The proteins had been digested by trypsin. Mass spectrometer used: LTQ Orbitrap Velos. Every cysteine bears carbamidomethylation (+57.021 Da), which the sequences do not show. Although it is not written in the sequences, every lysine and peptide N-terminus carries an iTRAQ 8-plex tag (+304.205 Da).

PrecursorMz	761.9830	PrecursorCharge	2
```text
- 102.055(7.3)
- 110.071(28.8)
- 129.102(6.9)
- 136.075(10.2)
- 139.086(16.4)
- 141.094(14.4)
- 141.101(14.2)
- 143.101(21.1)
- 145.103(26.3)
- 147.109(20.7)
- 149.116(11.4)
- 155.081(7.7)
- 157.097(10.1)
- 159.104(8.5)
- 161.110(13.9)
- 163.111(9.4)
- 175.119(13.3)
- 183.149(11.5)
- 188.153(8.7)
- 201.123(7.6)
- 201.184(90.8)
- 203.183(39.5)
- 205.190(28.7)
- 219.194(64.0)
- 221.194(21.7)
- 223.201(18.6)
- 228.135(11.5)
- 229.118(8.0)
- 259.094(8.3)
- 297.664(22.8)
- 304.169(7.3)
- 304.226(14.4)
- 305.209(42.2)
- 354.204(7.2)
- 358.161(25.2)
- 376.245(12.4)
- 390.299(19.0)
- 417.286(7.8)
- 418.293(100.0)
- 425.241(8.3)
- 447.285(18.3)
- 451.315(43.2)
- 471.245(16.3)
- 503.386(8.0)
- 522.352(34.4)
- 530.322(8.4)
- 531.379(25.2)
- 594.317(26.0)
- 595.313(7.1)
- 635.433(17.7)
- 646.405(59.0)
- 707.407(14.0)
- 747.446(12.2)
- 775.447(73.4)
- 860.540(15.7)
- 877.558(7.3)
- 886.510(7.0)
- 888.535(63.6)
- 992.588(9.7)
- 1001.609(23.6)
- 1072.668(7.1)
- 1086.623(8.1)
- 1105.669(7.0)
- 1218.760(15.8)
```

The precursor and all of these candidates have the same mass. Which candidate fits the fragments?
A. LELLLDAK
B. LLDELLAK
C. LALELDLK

Selected: B, LLDELLAK.

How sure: very strong, 99%
Ions assigned:
- E immonium, 102.055
- tag ion, 305.209
- int(LDE), 358.161
- a1, 390.299
- b1, 418.293
- y1, 451.315
- int(LDEL), 471.245
- a2, 503.386
- y2, 522.352
- b2, 531.379
- y3, 635.433
- b3, 646.405
- a4, 747.446
- b4, 775.447
- y5-17, 860.540
- y5, 877.558
- b5, 888.535
- y6, 992.588
- b6, 1001.609
- y7, 1105.669